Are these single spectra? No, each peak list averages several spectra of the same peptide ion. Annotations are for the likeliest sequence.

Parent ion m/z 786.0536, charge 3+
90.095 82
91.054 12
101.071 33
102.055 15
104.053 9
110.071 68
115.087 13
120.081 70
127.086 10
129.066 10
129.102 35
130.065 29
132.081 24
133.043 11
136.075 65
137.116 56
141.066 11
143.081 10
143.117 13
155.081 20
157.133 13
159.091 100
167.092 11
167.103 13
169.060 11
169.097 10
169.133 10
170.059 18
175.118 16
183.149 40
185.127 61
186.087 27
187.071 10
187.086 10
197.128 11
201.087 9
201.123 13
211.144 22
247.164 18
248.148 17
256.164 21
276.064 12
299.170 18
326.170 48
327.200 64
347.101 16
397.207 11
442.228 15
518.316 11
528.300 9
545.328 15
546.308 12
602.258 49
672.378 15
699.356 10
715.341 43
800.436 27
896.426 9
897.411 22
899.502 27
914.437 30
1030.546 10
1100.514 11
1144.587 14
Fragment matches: 159.091 [immonium W], 326.170 [b5-H2O++], 101.071 [immonium Q], 186.087 [b1], 133.043 [immonium C(cam)]
Sequence: (+57.02)-QK(+57.02)QGIPLDAGSWQAIC(+57.02)DAAR(+57.02), probability 0.30; else (+57.02)-QKQGIPLDAGSWQAIC(+57.02)D(+57.02)AAR(+57.02), probability 0.10; else (+57.02)-QKQGIPLD(+57.02)AGSWQAIC(+57.02)DAAR(+57.02), probability 0.10; else none of these, probability 0.50
The site of the modification is ambiguous.

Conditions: The biological material was derived from Escherichia coli. Ion dissociation was performed by HCD.